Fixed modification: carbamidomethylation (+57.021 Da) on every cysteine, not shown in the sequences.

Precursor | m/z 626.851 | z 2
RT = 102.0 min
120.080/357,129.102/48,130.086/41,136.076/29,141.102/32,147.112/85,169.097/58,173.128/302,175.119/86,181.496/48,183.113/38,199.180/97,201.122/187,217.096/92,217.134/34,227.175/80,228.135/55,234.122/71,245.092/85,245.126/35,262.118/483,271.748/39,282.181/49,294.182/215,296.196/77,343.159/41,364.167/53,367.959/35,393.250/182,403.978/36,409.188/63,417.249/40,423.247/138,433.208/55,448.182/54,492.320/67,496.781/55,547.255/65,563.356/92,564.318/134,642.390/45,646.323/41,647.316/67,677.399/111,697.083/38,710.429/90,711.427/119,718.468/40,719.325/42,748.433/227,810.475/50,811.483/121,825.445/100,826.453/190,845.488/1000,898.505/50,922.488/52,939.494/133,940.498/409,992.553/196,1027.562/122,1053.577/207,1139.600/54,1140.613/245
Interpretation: LSLNDFAVVFK (prob. 99%)
Modifications: none; Monoisotopic mass: 1251.6863 Da; Explained intensity: 30%; Bonds covered: 10 of 10; Protein: Pentatricopeptide repeat-containing protein (KIW84_041768, A0A9D5APR3); Position in protein: 100-110; Observed mass: 1251.687 Da; Order not fixed by the main ion series: none
Assignments:
ion	m/z
F immonium	120.080
a2	173.128
y2	294.182
b2	201.122
y3	393.250
y8	939.494
y7	825.445
y5	563.356
y6	710.429
y1	147.112
b3-18	296.196
y4	492.320
internal DFAV	433.208
internal NDFA	448.182
y10	1139.600
y5^2	282.181
y1-18	129.102
internal LND	343.159
y1-17	130.086
internal FAVV	417.249
b2-18	183.113

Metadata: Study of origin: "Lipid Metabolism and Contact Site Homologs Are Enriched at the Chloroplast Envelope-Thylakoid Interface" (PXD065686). The sample was sourced from Lathyrus oleraceus. The sample: material: chloroplast membrane fraction; extract: sucrose gradient membrane fraction, in-gel tryptic digest. The digest was prepared with trypsin. Run on Orbitrap Eclipse.